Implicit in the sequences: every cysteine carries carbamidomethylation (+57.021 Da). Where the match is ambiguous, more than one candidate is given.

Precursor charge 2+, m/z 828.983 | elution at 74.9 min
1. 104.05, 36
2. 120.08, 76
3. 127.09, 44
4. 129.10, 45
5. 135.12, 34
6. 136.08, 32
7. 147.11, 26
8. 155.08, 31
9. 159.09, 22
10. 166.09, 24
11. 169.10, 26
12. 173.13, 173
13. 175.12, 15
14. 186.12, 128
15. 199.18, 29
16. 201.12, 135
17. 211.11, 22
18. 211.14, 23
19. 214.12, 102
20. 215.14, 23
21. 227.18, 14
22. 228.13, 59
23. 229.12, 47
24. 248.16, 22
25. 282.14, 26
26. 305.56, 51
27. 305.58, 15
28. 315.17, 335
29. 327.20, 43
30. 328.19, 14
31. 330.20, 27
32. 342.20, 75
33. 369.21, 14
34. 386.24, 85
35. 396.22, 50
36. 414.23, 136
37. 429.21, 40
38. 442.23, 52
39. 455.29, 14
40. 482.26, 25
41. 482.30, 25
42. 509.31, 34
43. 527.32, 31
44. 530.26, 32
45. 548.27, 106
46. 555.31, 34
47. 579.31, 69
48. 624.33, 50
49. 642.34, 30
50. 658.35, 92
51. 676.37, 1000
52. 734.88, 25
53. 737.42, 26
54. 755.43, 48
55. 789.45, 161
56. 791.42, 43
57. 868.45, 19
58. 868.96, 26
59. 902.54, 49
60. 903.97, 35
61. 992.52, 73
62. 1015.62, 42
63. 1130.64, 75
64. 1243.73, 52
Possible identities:
  SINVLDLIIPPSFTK 99%
Modified residues: none | Molecular formula: C78H129N17O22 | Calculated mass: 1655.9498 Da | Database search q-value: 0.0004 | Protein match: Titin (Ttn, A2ASS6) | Residues: 5553-5567 | Species: Mus musculus | Termini: one end was not made by the enzyme | Residues whose order the peaks leave open: S1-I2, S12-F13
Ions assigned:
676.37	y6
315.17	b3
173.13	a2
789.45	y7
414.23	b4
201.12	b2
186.12	int(NV-CO)
214.12	int(NV)
658.35	y6-H2O
386.24	a4
120.08	immonium F
342.20	int(LDL)
1130.64	y10
579.31	y5
228.13	int(IN)
442.23	int(NVLD)
1243.73	y11
396.22	b4-H2O
624.33	b6-H2O
902.54	y8
755.43	b7
229.12	int(LD)
129.10	y1-H2O
327.20	int(INV)
1015.62	y9
429.21	int(PPSF)
509.31	b5-H2O
530.26	int(PPSFT)
527.32	b5
642.34	b6
199.18	int(LI-CO)
282.14	int(PPS)
737.42	b7-H2O
147.11	y1
482.26	y4
211.14	int(IP)
248.16	y2
455.29	int(LDLI)
227.18	int(LI)
328.19	int(VLD)

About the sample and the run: Origin (species): Mus musculus. Recorded for this sample: treatment: pulsed SILAC heavy lysine diet. The protease here was trypsin. Fragmented by HCD.